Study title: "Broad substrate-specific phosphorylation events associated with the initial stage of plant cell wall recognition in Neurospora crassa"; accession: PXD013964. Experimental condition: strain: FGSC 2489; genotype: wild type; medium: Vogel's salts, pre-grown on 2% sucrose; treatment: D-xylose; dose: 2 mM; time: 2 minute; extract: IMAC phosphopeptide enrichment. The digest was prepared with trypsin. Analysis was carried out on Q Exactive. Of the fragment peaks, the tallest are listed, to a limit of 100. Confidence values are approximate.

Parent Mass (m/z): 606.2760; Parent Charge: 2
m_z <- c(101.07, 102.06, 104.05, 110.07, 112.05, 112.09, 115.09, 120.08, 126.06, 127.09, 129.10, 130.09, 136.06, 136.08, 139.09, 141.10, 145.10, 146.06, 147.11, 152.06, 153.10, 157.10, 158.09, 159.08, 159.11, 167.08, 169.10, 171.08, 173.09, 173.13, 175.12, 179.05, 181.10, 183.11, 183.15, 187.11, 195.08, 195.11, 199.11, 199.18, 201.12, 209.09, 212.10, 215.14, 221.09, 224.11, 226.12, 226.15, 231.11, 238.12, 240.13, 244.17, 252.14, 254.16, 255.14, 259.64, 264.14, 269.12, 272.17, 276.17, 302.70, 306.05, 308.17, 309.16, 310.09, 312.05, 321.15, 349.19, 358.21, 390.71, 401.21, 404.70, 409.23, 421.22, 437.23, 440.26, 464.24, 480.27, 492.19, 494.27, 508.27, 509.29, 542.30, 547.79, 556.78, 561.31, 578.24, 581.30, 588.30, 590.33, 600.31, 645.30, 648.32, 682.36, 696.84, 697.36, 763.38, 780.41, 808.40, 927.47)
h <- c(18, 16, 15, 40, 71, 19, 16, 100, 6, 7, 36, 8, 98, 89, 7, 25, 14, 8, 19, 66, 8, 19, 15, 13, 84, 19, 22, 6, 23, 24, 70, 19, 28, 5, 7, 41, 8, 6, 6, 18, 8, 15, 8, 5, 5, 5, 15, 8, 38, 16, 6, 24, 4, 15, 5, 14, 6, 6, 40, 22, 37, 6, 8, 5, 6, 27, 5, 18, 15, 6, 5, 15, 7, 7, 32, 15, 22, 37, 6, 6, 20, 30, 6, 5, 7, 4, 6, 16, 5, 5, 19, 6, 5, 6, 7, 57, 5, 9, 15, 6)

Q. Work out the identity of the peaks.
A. 147.11 is y1 +K, 244.17 is y2 +P, 358.21 is y4 +GG, 600.31 is y7 +GAN, 697.36 is y8 +P, 349.19 is y8^2, 187.11 is b2 +SV, 129.10 is y1-H2O, 130.09 is y1-NH3, 226.15 is y2-H2O, 780.41 is y9-H3PO4, 390.71 is y9-H3PO4^2, 927.47 is y10-H3PO4, 464.24 is y10-H3PO4^2, 169.10 is b2-H2O, 159.11 is a2, 212.10 is int. GGP, 226.12 is int. PGA, 120.08 is F immonium

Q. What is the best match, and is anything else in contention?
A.
- SVFT[+79.9663]PGANGGPK (high)